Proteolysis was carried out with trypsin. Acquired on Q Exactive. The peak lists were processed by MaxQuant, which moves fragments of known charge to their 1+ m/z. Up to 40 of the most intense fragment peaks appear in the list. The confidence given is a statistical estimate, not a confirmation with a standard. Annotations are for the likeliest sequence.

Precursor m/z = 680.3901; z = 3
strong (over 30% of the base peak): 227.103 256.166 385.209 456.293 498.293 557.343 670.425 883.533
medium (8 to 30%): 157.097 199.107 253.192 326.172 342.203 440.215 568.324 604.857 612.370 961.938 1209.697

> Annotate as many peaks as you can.
385.209 b3
670.425 y6
256.166 b2
557.343 y5
227.103 int. PE
498.293 b4
456.293 y4
883.533 y8
157.097 b1
440.215 int. PEVN
342.203 int. VEL
604.857 y11 2+
326.172 int. PEV
199.107 int. TP

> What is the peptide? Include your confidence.
[+43.0058]-LVELLGYPEVNVLTPALR
Conf.: strong

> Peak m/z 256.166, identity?
m/z: 256.166 | Ion: b2 | Description: the first 2 residues (LV), charge 1+

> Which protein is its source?
Importin subunit alpha (NEMVEDRAFT_v1g195115, A7T055), residues 288 to 305.

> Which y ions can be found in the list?
y4, y5, y6, y8 and y11.